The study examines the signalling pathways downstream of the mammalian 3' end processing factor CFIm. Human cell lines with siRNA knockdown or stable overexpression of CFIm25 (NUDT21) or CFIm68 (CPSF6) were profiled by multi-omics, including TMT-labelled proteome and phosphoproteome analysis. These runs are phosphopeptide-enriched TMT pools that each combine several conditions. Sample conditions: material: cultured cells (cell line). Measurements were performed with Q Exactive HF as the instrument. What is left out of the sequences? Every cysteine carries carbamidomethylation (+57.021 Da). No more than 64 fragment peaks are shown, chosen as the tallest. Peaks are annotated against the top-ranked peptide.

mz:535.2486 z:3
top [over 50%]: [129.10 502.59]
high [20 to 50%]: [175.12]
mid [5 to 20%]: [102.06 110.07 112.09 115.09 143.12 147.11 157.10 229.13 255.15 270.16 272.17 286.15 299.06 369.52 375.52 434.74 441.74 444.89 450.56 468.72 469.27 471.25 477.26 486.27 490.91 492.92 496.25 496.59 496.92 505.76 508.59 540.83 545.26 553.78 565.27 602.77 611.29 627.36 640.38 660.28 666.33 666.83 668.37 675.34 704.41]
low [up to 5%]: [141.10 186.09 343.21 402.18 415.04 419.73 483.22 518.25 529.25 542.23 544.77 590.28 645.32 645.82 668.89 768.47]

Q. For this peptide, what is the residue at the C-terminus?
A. It is arginine (R).

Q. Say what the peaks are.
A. 112.09 is R-NH3 immonium; 129.10 is a2; 157.10 is b2; 175.12 is y1; 471.25 is b9²⁺; 483.22 is y12³⁺; 496.25 is y4; 502.59 is prec-H3PO4³⁺; 505.76 is b10-H3PO4²⁺; 529.25 is prec-H2O³⁺; 553.78 is y10-H3PO4²⁺; 565.27 is y5-H3PO4; 590.28 is b11²⁺; 602.77 is y10²⁺; 611.29 is y11-H3PO4²⁺; 660.28 is y11²⁺; 666.33 is b13-H3PO4²⁺; 675.34 is y12-H3PO4²⁺

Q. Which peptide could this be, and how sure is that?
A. GVKDGGRRDS[+79.9663]ASYR
Estimated probability: 0.95